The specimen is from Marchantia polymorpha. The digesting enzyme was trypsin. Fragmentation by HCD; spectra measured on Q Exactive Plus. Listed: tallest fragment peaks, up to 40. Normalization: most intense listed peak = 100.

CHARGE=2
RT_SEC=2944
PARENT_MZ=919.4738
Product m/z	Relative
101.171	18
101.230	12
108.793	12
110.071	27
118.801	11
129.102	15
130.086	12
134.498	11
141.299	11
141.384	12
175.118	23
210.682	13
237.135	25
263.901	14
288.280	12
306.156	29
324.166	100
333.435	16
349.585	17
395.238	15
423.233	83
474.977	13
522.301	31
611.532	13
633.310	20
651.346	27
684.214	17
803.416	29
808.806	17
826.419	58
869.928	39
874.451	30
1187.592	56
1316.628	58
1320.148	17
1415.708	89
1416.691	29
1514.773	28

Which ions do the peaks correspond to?
y(1) +R (175.118); y(5) (633.310); y(7) +GL (803.416); y(8) +A (874.451); y(11) +GQQ (1187.592); y(12) +E (1316.628); y(13) +V (1415.708); y(14) +V (1514.773); y(15)^2 +H (826.419); y(16)^2 +S (869.928); b(3) +VSH (324.166); b(4) +V (423.233); b(5) +V (522.301); b(6) +E (651.346); b(3)-H2O (306.156); a(4) (395.238); int HV (237.135); imm H (110.071)

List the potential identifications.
{"VSHVVEGQQAGLSIEER": 0.99}

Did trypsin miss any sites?
Zero missed sites.

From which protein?
RING-type domain-containing protein (AXG93_2550s1060, A0A176VLC9), residues 264 to 280 (shared; other genes: 1).